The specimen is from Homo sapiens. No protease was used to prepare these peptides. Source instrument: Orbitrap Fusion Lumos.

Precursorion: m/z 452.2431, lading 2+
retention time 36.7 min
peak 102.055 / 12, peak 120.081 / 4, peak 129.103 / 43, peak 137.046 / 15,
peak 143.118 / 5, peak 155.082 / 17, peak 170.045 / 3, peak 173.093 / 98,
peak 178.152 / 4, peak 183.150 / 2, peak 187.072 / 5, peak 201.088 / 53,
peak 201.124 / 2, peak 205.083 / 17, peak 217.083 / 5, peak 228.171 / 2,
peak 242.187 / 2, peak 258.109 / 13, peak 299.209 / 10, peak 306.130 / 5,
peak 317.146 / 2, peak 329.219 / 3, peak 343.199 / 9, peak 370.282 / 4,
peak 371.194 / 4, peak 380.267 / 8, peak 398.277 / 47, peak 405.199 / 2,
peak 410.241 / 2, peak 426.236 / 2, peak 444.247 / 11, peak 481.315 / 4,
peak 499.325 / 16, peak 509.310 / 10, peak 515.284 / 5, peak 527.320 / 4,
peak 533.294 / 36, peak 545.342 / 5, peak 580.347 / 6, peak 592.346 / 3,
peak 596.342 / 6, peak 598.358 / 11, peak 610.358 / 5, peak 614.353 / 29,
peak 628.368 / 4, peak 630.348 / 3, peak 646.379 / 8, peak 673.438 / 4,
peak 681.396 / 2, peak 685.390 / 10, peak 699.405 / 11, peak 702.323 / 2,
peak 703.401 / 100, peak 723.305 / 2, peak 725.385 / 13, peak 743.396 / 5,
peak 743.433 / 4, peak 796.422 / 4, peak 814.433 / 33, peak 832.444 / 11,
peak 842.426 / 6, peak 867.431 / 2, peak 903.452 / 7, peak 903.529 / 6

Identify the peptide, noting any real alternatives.
AEGIKVTDA
Posterior probability: 99%

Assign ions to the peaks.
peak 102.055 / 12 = Imm-E, peak 120.081 / 4 = n/a, peak 129.103 / 43 = n/a, peak 137.046 / 15 = n/a,
peak 143.118 / 5 = n/a, peak 155.082 / 17 = n/a, peak 170.045 / 3 = n/a, peak 173.093 / 98 = a2,
peak 178.152 / 4 = n/a, peak 183.150 / 2 = n/a, peak 187.072 / 5 = y2-H2O, peak 201.088 / 53 = b2,
peak 201.124 / 2 = int. VT, peak 205.083 / 17 = y2, peak 217.083 / 5 = int. TD, peak 228.171 / 2 = int. KV,
peak 242.187 / 2 = int. IK, peak 258.109 / 13 = b3, peak 299.209 / 10 = int. GIK, peak 306.130 / 5 = y3,
peak 317.146 / 2 = n/a, peak 329.219 / 3 = int. KVT, peak 343.199 / 9 = y7-H2O++, peak 370.282 / 4 = n/a,
peak 371.194 / 4 = b4, peak 380.267 / 8 = n/a, peak 398.277 / 47 = int. GIKV, peak 405.199 / 2 = y4,
peak 410.241 / 2 = n/a, peak 426.236 / 2 = n/a, peak 444.247 / 11 = int. KVTD, peak 481.315 / 4 = n/a,
peak 499.325 / 16 = n/a, peak 509.310 / 10 = n/a, peak 515.284 / 5 = y5-H2O, peak 527.320 / 4 = n/a,
peak 533.294 / 36 = y5, peak 545.342 / 5 = n/a, peak 580.347 / 6 = b6-H2O, peak 592.346 / 3 = n/a,
peak 596.342 / 6 = n/a, peak 598.358 / 11 = b6, peak 610.358 / 5 = n/a, peak 614.353 / 29 = n/a,
peak 628.368 / 4 = y6-H2O, peak 630.348 / 3 = n/a, peak 646.379 / 8 = y6, peak 673.438 / 4 = n/a,
peak 681.396 / 2 = b7-H2O, peak 685.390 / 10 = y7-H2O, peak 699.405 / 11 = b7, peak 702.323 / 2 = n/a,
peak 703.401 / 100 = y7, peak 723.305 / 2 = n/a, peak 725.385 / 13 = n/a, peak 743.396 / 5 = n/a,
peak 743.433 / 4 = n/a, peak 796.422 / 4 = b8-H2O, peak 814.433 / 33 = b8, peak 832.444 / 11 = y8,
peak 842.426 / 6 = n/a, peak 867.431 / 2 = n/a, peak 903.452 / 7 = n/a, peak 903.529 / 6 = n/a